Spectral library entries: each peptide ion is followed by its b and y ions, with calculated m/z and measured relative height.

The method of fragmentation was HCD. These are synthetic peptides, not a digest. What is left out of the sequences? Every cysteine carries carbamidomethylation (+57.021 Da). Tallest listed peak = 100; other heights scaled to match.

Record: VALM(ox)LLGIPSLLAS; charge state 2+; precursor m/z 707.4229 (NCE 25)
106.050 ... 5 y1
171.113 ... 4 b2
177.087 ... 28 y2
284.197 ... 7 b3
290.171 ... 10 y3
403.255 ... 3 y4
431.232 ... 12 b4
544.316 ... 18 b5
587.340 ... 100 y6
657.400 ... 27 b6
700.424 ... 5 y7
714.422 ... 26 b7
757.445 ... 6 y8
827.506 ... 68 b8
870.529 ... 2 y9
983.614 ... 1 y10
1011.591 ... 9 b10
1124.675 ... 10 b11

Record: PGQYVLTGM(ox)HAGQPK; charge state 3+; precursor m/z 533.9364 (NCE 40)
147.113 ... 29 y1
155.081 ... 40 b2
244.166 ... 100 y2
283.140 ... 92 b3
319.174 ... 28 y6^2
372.224 ... 4 y3
392.692 ... 4 y7^2
421.203 ... 10 y8^2
429.246 ... 30 y4
446.203 ... 43 b4
471.727 ... 17 y9^2
500.283 ... 44 y5
545.272 ... 26 b5
550.763 ... 3 b10^2
577.803 ... 5 y11^2
637.342 ... 29 y6
658.356 ... 5 b6
759.404 ... 3 b7
784.377 ... 4 y7
841.398 ... 14 y8
942.446 ... 18 y9
1055.530 ... 17 y10

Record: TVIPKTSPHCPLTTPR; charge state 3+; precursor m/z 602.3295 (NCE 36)
175.119 ... 13 y1
201.123 ... 91 b2
272.172 ... 9 y2
314.207 ... 3 b3
342.706 ... 2 y6^2
373.219 ... 6 y3
422.721 ... 3 y7^2
474.267 ... 14 y4
481.277 ... 2 b9^2
491.250 ... 11 y8^2
539.777 ... 16 y9^2
583.293 ... 3 y10^2
587.351 ... 10 y5
633.817 ... 11 y11^2
684.404 ... 100 y6
697.864 ... 16 y12^2
746.390 ... 63 y13^2
802.932 ... 6 y14^2
844.435 ... 38 y7
981.493 ... 9 y8
1078.546 ... 37 y9
1165.578 ... 9 y10
1266.626 ... 16 y11